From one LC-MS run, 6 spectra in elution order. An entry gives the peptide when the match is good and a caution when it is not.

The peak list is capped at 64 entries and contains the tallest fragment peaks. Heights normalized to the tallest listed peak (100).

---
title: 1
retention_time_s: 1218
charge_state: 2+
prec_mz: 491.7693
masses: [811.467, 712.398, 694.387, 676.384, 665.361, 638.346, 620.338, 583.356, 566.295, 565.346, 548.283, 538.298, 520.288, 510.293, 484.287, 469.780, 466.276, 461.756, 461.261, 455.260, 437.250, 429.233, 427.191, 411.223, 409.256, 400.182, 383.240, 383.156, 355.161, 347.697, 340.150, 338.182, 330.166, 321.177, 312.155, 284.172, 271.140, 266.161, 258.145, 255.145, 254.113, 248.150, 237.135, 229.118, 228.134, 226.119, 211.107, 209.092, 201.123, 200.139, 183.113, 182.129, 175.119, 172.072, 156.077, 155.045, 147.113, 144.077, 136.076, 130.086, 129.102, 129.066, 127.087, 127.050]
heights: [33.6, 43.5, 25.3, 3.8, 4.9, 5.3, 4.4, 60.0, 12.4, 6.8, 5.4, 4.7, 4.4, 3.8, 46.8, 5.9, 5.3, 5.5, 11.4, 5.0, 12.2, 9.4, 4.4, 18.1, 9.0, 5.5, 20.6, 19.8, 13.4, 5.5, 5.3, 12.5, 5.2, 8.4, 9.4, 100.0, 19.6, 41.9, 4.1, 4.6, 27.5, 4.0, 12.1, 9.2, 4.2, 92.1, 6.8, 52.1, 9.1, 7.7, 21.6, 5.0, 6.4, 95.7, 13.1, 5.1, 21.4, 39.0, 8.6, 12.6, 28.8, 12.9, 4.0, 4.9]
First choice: (+43.01)-QVEVTVHK, firm, 99%
Fragment ions: y1-H2O (129.102); y1-NH3 (130.086); a1 (144.077); y1 (147.113); b1 (172.072); int. VT-H2O (183.113); int. VT (201.123); int. VE-H2O (211.107); int. VE (229.118); int. VH (237.135); b2-NH3 (254.113); y2-H2O (266.161); b2 (271.140); y2 (284.172); int. EVT-H2O (312.155); int. EVT (330.166); int. TVH (338.182); y6-H2O^2 (347.697); b3-NH3 (383.156); y3 (383.240); b3 (400.182); int. VEVT (429.233); int. VTVH (437.250); y4-H2O (466.276); y4 (484.287); y5-H2O (565.346); y5 (583.356); y6-H2O (694.387); y6 (712.398); y7 (811.467)

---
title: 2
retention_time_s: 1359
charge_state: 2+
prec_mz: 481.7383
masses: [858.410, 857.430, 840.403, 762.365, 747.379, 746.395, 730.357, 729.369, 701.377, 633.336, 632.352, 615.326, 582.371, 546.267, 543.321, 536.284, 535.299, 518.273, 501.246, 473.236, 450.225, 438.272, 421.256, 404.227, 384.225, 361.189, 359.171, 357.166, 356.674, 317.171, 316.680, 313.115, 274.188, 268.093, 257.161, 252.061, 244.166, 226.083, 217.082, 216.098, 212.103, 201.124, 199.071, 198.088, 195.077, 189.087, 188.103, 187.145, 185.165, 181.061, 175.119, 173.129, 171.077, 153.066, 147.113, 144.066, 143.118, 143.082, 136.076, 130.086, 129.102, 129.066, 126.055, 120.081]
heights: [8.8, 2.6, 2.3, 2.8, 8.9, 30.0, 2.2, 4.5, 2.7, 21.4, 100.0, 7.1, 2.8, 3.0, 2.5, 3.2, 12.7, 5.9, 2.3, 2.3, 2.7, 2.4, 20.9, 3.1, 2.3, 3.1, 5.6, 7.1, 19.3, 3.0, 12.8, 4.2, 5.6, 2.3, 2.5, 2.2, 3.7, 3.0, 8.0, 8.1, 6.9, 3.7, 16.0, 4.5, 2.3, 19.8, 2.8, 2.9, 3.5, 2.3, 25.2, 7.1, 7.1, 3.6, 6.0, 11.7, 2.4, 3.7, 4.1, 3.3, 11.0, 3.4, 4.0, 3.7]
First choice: NTN(+0.98)PNFVR, fair, 65%; or N(+0.98)TNPNFVR, speculative, 35%
The site of the modification is ambiguous.
Fragment ions (first sequence): Imm-F (120.081); y1 (175.119); a2 (188.103); int. TN(+0.98)-CO (189.087); b2-H2O (198.088); b2-NH3 (199.071); int. PN (212.103); b2 (216.098); int. TN(+0.98) (217.082); y2-NH3 (257.161); y2 (274.188); b3-H2O (313.115); y5^2 (316.680); int. PNF (359.171); int. NFV (361.189); y3-NH3 (404.227); y3 (421.256); y4-NH3 (518.273); y4 (535.299); y5-NH3 (615.326); y5 (632.352); y6-NH3 (730.357); y6 (747.379)

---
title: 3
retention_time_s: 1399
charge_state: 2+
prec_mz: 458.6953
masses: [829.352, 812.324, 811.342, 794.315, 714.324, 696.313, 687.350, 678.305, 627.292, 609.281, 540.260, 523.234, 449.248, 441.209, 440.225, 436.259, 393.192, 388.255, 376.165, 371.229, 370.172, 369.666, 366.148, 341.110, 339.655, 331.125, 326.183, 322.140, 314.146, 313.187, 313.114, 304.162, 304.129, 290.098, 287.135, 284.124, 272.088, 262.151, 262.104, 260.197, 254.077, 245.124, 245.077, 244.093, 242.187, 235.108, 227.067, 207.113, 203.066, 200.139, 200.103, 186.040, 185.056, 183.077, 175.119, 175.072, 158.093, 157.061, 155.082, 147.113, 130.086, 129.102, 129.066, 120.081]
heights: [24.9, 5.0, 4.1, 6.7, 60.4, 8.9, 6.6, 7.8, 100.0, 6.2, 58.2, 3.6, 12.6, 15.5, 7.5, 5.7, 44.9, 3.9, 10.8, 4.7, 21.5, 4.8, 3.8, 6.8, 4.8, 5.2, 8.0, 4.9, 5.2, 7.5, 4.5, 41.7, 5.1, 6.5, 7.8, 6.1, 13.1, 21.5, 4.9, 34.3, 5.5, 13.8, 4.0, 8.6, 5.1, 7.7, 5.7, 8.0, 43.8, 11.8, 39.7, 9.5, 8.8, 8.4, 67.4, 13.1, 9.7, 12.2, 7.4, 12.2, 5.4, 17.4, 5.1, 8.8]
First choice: SN(+0.98)SSFMSR, firm, 99%
Fragment ions: Imm-F (120.081); y1-NH3 (158.093); a2 (175.072); y1 (175.119); b2-H2O (185.056); b2-NH3 (186.040); b2 (203.066); int. SF-CO (207.113); int. SF (235.108); y2-NH3 (245.124); a3 (262.104); y2 (262.151); b3-H2O (272.088); b3 (290.098); int. SSF-H2O (304.129); y5^2 (314.146); int. SSF (322.140); int. SFM (366.148); y3-NH3 (376.165); y3 (393.192); y4-NH3 (523.234); y4 (540.260); y5-H2O (609.281); y5 (627.292); y6-H2O (696.313); y6 (714.324); y7-H2O (811.342); y7-NH3 (812.324); y7 (829.352)

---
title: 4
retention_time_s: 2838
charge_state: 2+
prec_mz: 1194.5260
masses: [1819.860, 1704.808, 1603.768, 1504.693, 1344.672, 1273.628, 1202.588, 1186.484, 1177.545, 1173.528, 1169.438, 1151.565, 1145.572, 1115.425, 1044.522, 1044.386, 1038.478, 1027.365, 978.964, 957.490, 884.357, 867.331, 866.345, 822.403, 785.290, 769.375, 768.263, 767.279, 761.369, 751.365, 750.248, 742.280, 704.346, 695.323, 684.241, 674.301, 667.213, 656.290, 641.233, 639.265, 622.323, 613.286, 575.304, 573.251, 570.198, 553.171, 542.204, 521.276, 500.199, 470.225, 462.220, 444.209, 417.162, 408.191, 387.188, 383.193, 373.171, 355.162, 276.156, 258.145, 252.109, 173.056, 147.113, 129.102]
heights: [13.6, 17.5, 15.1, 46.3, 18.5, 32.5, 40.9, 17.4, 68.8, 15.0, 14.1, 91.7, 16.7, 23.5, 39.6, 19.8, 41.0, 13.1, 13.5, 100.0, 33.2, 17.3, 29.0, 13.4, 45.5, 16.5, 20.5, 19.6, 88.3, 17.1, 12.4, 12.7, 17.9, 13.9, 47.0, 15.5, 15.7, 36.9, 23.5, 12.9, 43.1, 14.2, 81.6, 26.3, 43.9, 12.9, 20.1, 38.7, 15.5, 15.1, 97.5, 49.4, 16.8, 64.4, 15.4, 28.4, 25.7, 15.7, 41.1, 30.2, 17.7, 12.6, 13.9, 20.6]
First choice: (+43.01)-EMEHNTVC(+57.02)AAGTSPVGEIGEEK, firm, 99%
Fragment ions: y1-H2O (129.102); y1 (147.113); b1 (173.056); int. HN (252.109); y2-H2O (258.145); y2 (276.156); int. PVGE (383.193); y3-H2O (387.188); y4-H2O (444.209); y4 (462.220); a4 (542.204); b4 (570.198); y5 (575.304); b5-NH3 (667.213); b5 (684.241); y6 (704.346); y7 (761.369); b6-H2O (767.279); b6-NH3 (768.263); b6 (785.290); b7-H2O (866.345); b7-NH3 (867.331); b7 (884.357); y9 (957.490); b8-NH3 (1027.365); b8 (1044.386); y10 (1044.522); b9 (1115.425); y11 (1145.572); b10-NH3 (1169.438); y12 (1202.588); y13 (1273.628); y14 (1344.672); y15 (1504.693); y16 (1603.768); y17 (1704.808)

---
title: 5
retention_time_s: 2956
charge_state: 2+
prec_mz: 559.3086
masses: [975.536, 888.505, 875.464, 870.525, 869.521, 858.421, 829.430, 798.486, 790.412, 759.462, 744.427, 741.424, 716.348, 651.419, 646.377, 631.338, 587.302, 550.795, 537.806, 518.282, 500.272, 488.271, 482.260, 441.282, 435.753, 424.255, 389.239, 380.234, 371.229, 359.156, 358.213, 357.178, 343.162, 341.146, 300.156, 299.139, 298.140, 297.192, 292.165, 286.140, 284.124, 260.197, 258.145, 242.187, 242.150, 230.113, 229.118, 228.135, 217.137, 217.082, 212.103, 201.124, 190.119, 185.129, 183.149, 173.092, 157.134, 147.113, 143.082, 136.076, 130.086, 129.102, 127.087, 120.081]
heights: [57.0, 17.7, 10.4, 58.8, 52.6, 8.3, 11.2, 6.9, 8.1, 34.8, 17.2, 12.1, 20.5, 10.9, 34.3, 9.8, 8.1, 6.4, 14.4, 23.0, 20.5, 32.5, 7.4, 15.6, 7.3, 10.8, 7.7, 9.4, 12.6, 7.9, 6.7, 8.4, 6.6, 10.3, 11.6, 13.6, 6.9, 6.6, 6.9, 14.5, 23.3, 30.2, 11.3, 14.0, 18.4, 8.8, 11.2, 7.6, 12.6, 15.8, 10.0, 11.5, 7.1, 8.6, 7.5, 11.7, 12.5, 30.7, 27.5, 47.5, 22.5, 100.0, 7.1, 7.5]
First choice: (+43.01)-VSELKEELK, firm, 99%
Fragment ions: y1-H2O (129.102); y1-NH3 (130.086); b1 (143.082); y1 (147.113); b2-H2O (212.103); b2 (230.113); y2-H2O (242.187); y2 (260.197); b3-H2O (341.146); b3 (359.156); y3-H2O (371.229); y6^2 (380.234); y3 (389.239); y7-H2O^2 (435.753); y8^2 (488.271); y4-H2O (500.272); y4 (518.282); precursor-NH3^2 (550.795); y5 (646.377); y6 (759.462); b7 (858.421); y7 (888.505); y8 (975.536)

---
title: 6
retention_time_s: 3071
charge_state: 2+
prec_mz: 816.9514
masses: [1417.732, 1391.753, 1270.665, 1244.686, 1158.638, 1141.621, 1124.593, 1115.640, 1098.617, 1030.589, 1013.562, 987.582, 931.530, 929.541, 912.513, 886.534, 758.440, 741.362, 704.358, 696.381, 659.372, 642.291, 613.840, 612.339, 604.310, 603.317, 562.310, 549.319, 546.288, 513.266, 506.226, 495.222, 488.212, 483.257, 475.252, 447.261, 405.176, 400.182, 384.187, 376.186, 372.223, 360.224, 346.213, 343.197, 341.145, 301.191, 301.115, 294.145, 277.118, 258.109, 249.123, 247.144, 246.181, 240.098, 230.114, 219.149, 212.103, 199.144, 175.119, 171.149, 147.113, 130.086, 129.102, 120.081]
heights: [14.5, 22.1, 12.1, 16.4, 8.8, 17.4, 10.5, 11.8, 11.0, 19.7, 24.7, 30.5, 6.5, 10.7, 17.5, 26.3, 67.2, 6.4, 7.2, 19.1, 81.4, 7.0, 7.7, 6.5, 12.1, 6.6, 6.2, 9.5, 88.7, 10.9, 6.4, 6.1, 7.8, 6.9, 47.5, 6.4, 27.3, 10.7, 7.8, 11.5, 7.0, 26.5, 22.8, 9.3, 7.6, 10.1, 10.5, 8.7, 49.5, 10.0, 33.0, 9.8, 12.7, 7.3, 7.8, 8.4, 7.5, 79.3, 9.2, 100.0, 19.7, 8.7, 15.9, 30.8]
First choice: (+43.01)-VVFEQTKVIADNVK, good, 95%
Fragment ions: Imm-F (120.081); y1-H2O (129.102); y1-NH3 (130.086); y1 (147.113); int. QT-H2O (212.103); int. VF-CO (219.149); int. QT (230.114); int. EQ-H2O (240.098); y2 (246.181); int. VF (247.144); int. FE-CO (249.123); int. EQ (258.109); int. FE (277.118); int. ADN (301.115); y3-NH3 (343.197); y3 (360.224); int. VFE (376.186); int. ADNV (400.182); int. FEQ (405.176); y4 (475.252); int. FEQT (506.226); y5 (546.288); y10-H2O^2 (549.319); y11-H2O^2 (613.840); y6 (659.372); y12^2 (696.381); y7 (758.440); y8 (886.534); y9 (987.582); y10-NH3 (1098.617); y10 (1115.640); b10-NH3 (1141.621); y11 (1244.686); y12 (1391.753)

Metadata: The origin of the sample is Homo sapiens. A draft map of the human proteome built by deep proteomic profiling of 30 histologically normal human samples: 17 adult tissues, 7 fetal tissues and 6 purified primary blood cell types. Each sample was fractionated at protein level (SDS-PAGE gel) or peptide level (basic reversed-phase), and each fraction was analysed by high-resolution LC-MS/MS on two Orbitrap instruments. Recorded for this sample: clinical group: histologically normal; time: adult; material: CD4+ T cells; extract: basic reversed-phase peptide fractionation; method: basic reversed-phase fractionation, LTQ Orbitrap Elite; fraction: 12. Cleaved with trypsin. Frag. method: HCD.